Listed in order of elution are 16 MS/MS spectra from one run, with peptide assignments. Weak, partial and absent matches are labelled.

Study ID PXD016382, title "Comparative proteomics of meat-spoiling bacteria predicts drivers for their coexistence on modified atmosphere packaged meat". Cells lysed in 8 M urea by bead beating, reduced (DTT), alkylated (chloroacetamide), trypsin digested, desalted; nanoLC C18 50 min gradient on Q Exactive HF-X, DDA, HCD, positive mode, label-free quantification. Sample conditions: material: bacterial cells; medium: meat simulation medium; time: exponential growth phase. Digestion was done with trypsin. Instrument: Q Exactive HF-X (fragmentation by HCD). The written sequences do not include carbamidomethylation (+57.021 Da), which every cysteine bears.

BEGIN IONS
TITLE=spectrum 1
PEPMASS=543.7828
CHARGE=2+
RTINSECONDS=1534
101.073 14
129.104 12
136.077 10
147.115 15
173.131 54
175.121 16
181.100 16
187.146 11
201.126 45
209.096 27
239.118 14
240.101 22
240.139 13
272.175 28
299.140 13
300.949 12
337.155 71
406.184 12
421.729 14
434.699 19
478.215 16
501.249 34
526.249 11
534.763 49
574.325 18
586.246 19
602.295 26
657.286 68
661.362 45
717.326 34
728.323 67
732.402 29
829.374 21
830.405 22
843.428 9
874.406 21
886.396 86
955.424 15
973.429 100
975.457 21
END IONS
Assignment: EPQASADAAVK
Estimated confidence: 0.90
Explained peaks: 147.115 is y1+, 574.325 is y6+, 661.362 is y7+, 732.402 is y8+, 129.104 is y1-H2O+, 843.428 is y9-NH3+, 421.729 is y9-H2O++, 209.096 is b2-H2O+, 337.155 is b3-H2O+, 534.763 is prec-H2O++

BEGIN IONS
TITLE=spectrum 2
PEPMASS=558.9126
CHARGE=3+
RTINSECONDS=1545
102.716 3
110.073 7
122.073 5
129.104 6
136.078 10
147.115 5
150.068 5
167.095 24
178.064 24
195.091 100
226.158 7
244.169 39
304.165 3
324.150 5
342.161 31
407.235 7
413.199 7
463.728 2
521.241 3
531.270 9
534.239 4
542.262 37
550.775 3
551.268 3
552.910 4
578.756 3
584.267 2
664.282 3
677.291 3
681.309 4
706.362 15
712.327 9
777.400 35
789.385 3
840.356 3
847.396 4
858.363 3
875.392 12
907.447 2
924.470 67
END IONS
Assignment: [Gln->pyro-Glu]-QSGTYNDHEQVEER
Estimated confidence: 0.90
Explained peaks: 304.165 is y2+, 789.385 is y6+, 463.728 is y7++, 521.241 is y8++, 552.910 is prec-H2O+++, 110.073 is Imm-H, 136.078 is Imm-Y

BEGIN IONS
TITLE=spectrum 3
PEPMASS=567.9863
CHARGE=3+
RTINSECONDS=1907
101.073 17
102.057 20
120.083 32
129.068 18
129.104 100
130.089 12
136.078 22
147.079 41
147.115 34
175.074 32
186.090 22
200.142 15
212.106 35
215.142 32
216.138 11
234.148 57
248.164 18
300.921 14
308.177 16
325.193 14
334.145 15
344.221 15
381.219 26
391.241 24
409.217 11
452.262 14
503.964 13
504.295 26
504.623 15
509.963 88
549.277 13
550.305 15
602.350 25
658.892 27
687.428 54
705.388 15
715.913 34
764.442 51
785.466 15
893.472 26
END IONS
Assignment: SSPNLTSEAKPAKPFK
Estimated confidence: 0.90
Explained peaks: 147.115 is y1+, 391.241 is y3+, 687.428 is y6+, 344.221 is y6++, 602.350 is y11++, 658.892 is y12++, 715.913 is y13++, 764.442 is y14++, 509.963 is y14+++, 175.074 is b2+, 129.104 is y1-H2O+, 130.089 is y1-NH3+, 147.079 is a2+, 325.193 is int. PNL, 102.057 is Imm-E, 120.083 is Imm-F

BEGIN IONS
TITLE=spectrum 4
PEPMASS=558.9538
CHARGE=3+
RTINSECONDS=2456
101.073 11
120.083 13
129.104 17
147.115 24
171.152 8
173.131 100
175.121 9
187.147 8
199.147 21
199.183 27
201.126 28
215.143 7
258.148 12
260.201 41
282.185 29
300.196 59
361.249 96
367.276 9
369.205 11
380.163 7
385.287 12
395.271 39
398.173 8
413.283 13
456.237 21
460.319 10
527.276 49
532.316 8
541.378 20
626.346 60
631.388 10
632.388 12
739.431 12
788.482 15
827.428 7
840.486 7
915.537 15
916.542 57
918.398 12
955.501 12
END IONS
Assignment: QGATGASFDTIVASGHR
Estimated confidence: 0.90
Explained peaks: 175.121 is y1+, 369.205 is y3+, 456.237 is y4+, 527.276 is y5+, 626.346 is y6+, 739.431 is y7+, 840.486 is y8+, 955.501 is y9+, 398.173 is b5-NH3+, 101.073 is a1+, 258.148 is int. VAS, 120.083 is Imm-F

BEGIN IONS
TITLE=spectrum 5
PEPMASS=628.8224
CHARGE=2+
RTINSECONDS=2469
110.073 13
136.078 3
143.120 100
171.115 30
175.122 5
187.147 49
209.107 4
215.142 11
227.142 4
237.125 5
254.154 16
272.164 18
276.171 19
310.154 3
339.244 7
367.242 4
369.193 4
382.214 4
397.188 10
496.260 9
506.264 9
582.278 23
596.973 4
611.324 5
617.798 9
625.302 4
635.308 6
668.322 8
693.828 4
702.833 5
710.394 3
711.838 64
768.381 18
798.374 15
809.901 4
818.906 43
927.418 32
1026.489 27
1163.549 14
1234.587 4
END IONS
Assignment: TYENAISLAM[Oxidation]K
Estimated confidence: 0.60
Explained peaks: 237.125 is a2+, 136.078 is Imm-Y

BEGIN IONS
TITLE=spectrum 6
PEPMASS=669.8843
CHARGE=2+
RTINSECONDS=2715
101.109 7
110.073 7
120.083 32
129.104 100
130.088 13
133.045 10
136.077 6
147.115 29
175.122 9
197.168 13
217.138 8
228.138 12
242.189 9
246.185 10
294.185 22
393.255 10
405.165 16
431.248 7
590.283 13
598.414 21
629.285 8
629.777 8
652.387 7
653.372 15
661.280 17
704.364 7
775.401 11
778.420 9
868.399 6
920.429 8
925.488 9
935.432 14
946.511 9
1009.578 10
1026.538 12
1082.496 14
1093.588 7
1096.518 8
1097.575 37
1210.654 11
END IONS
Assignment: KIATFGDNVFVK
Estimated confidence: 0.99
Explained peaks: 147.115 is y1+, 246.185 is y2+, 393.255 is y3+, 778.420 is y7+, 925.488 is y8+, 1026.538 is y9+, 1097.575 is y10+, 1210.654 is y11+, 242.189 is b2+, 946.511 is b9+, 1093.588 is b10+, 129.104 is y1-H2O+, 130.088 is y1-NH3+, 704.364 is y6-NH3+, 101.109 is a1+, 120.083 is Imm-F

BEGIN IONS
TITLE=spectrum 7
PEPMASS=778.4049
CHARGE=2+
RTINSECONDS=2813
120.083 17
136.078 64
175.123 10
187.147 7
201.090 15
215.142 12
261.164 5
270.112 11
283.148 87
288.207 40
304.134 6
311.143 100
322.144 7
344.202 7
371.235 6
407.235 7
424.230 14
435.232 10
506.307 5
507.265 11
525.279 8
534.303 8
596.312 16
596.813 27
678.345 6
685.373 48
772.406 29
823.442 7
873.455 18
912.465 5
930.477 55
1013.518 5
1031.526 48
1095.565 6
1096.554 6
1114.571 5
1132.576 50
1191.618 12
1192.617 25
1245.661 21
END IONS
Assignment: YFLTTGTSPGQDLR
Estimated confidence: 0.99
Explained peaks: 175.123 is y1+, 288.207 is y2+, 685.373 is y6+, 772.406 is y7+, 873.455 is y8+, 930.477 is y9+, 1031.526 is y10+, 1132.576 is y11+, 1245.661 is y12+, 311.143 is b2+, 424.230 is b3+, 525.279 is b4+, 912.465 is y9-H2O+, 1013.518 is y10-H2O+, 1114.571 is y11-H2O+, 507.265 is b4-H2O+, 283.148 is a2+, 187.147 is int. LT-CO, 215.142 is int. LT, 261.164 is int. FL, 120.083 is Imm-F, 136.078 is Imm-Y

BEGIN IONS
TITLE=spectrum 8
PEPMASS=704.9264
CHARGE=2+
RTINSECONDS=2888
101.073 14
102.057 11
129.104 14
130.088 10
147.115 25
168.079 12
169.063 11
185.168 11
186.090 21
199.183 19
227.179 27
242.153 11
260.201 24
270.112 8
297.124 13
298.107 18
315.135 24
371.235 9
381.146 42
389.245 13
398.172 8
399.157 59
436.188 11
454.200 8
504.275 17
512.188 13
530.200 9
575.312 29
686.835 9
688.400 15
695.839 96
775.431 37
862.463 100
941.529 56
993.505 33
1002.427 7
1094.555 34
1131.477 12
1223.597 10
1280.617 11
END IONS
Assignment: LILQPNVAANSIR
Estimated confidence: 0.60
Explained peaks: 941.529 is y9+, 227.179 is b2+, 199.183 is a2+

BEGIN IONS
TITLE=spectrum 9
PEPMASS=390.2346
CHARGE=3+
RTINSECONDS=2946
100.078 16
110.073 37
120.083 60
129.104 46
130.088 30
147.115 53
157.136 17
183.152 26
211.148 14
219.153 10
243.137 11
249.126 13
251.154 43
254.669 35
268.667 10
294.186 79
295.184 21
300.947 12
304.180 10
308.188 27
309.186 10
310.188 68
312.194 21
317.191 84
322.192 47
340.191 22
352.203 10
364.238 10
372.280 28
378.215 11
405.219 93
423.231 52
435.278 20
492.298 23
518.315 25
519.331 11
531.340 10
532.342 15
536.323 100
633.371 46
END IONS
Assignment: ALHLTPIEFK
Estimated confidence: 0.99
Explained peaks: 147.115 is y1+, 294.186 is y2+, 423.231 is y3+, 322.192 is b3+, 435.278 is b4+, 536.323 is b5+, 268.667 is b5++, 317.191 is b6++, 129.104 is y1-H2O+, 130.088 is y1-NH3+, 405.219 is y3-H2O+, 304.180 is b3-H2O+, 518.315 is b5-H2O+, 308.188 is b6-H2O++, 157.136 is a2+, 183.152 is int. PI-CO, 211.148 is int. PI, 243.137 is int. IE, 251.154 is int. LH, 312.194 is int. LTP, 340.191 is int. PIE, 352.203 is int. HLT, 364.238 is int. LHL, 110.073 is Imm-H, 120.083 is Imm-F

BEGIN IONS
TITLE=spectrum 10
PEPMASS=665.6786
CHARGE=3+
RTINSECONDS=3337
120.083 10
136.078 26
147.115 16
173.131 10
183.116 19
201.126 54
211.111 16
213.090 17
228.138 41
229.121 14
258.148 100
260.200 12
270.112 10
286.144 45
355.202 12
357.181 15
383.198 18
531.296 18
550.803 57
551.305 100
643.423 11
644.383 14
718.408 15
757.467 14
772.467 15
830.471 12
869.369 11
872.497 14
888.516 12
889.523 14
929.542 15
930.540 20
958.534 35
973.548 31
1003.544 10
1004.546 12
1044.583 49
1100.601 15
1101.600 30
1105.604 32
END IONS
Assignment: HNM[Oxidation]GVAENPVLDTLELAR
Estimated confidence: 0.60
Explained peaks: 930.540 is y8+, 869.369 is b8+

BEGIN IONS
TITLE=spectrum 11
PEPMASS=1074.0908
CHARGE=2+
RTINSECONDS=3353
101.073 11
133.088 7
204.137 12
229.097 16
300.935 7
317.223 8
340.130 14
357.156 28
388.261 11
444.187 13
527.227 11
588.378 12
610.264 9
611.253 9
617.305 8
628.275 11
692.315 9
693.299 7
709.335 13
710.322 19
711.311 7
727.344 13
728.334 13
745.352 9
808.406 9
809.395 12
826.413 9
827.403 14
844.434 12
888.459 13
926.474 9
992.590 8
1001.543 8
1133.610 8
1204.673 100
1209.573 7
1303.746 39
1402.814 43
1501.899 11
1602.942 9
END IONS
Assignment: NNQSTTVVVPDYQLSLAIGK
Estimated confidence: 0.99
Explained peaks: 204.137 is y2+, 317.223 is y3+, 388.261 is y4+, 588.378 is y6+, 992.590 is y9+, 1204.673 is y11+, 1303.746 is y12+, 1402.814 is y13+, 1602.942 is y15+, 229.097 is b2+, 357.156 is b3+, 444.187 is b4+, 745.352 is b7+, 844.434 is b8+, 340.130 is b3-NH3+, 527.227 is b5-H2O+, 628.275 is b6-H2O+, 727.344 is b7-H2O+, 728.334 is b7-NH3+, 826.413 is b8-H2O+, 827.403 is b8-NH3+, 926.474 is b9-NH3+, 617.305 is int. PDYQL, 101.073 is Imm-Q

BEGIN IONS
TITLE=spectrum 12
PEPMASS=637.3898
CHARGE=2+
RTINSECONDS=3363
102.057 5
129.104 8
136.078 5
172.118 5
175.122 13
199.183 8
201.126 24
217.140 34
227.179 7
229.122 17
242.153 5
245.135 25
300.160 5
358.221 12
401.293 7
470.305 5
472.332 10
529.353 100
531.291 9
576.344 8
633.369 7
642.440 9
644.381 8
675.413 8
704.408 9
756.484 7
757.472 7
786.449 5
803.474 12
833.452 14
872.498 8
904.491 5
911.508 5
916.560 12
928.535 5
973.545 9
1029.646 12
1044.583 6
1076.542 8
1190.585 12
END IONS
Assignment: MILLQVSQLTK
Estimated confidence: 0.99
Explained peaks: 576.344 is y5+, 675.413 is y6+, 803.474 is y7+, 916.560 is y8+, 1029.646 is y9+, 245.135 is b2+, 358.221 is b3+, 129.104 is y1-H2O+, 786.449 is y7-NH3+, 217.140 is a2+
Probable second peptide in the scan: DLATDLIINER (2+, m/z 636.85): 175.122 is y1+, 229.122 is b2+, 300.160 is b3+, 644.381 is y5+, 757.472 is y6+, 872.498 is y7+, 973.545 is y8+, 1044.583 is y9+

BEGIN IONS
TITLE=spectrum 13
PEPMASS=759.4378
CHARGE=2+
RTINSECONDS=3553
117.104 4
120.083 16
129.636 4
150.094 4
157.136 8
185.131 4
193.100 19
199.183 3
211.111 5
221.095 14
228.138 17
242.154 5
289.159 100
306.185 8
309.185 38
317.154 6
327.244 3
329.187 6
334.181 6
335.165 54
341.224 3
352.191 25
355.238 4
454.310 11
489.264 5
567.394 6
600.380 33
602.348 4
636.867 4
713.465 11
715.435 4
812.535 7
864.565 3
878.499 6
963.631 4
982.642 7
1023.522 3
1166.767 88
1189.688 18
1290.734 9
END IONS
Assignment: VQTPTLYLIWQR
Estimated confidence: 0.90
Explained peaks: 489.264 is y3+, 602.348 is y4+, 715.435 is y5+, 878.499 is y6+, 1189.688 is y9+, 1290.734 is y10+, 228.138 is b2+, 329.187 is b3+, 636.867 is y10-H2O++, 211.111 is b2-NH3+

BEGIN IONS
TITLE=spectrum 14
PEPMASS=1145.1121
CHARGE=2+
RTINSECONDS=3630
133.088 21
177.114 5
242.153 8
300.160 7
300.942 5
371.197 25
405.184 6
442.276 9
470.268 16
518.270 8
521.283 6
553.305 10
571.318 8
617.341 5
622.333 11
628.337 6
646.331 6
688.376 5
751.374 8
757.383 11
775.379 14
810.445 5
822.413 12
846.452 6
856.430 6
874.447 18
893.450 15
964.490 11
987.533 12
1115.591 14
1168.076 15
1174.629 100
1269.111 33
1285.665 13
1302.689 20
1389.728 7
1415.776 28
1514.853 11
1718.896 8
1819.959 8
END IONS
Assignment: AGLEVTGM[Oxidation]VLQPLAAAETCLTK
Estimated confidence: 0.99
Explained peaks: 521.283 is y4+, 622.333 is y5+, 751.374 is y6+, 822.413 is y7+, 893.450 is y8+, 964.490 is y9+, 1174.629 is y11+, 1302.689 is y12+, 1415.776 is y13+, 1514.853 is y14+, 1718.896 is y16+, 1819.959 is y17+, 242.153 is b3+, 371.197 is b4+, 470.268 is b5+, 571.318 is b6+, 628.337 is b7+, 775.379 is b8+, 874.447 is b9+, 987.533 is b10+, 1115.591 is b11+, 1285.665 is y12-NH3+, 553.305 is b6-H2O+, 810.445 is b9-CH4SO+, 856.430 is b9-H2O+, 442.276 is a5+, 846.452 is a9+, 300.160 is int. GLE, 405.184 is int. VTGM[Oxidation]

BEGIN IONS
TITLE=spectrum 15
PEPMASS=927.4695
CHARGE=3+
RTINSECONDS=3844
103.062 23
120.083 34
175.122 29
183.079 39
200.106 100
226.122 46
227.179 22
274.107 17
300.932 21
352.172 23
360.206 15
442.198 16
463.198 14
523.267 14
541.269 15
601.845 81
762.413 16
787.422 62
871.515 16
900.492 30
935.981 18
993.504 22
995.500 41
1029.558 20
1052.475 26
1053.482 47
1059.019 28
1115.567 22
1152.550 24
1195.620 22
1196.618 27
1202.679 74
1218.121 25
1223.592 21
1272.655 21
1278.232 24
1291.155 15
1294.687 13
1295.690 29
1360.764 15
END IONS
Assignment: AQFGFLMDAFEYGTPPHGGIALGLDR
Estimated confidence: 0.90
Explained peaks: 175.122 is y1+, 871.515 is y9+, 1202.679 is y12+, 601.845 is y12++, 1360.764 is y14+, 762.413 is y15++, 935.981 is y18++, 993.504 is y19++, 1059.019 is y20++, 1115.567 is y21++, 1291.155 is y24++, 200.106 is b2+, 183.079 is b2-NH3+, 1152.550 is b22-NH3++, 352.172 is int. FGF, 120.083 is Imm-F

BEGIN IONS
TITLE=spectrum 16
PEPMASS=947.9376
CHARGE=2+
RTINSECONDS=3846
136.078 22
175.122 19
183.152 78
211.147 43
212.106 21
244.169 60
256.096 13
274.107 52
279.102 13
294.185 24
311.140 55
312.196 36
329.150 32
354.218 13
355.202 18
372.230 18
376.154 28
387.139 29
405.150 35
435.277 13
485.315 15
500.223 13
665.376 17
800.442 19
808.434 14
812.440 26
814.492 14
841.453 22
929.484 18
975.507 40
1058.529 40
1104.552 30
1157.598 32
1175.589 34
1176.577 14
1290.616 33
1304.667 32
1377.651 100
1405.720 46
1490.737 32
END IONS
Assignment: ESGMISDAEYFTEFLR
Estimated confidence: 0.90
Explained peaks: 175.122 is y1+, 435.277 is y3+, 665.376 is y5+, 812.440 is y6+, 975.507 is y7+, 1104.552 is y8+, 1175.589 is y9+, 1290.616 is y10+, 1377.651 is y11+, 1490.737 is y12+, 274.107 is b3+, 405.150 is b4+, 256.096 is b3-H2O+, 387.139 is b4-H2O+, 500.223 is b5-H2O+, 136.078 is Imm-Y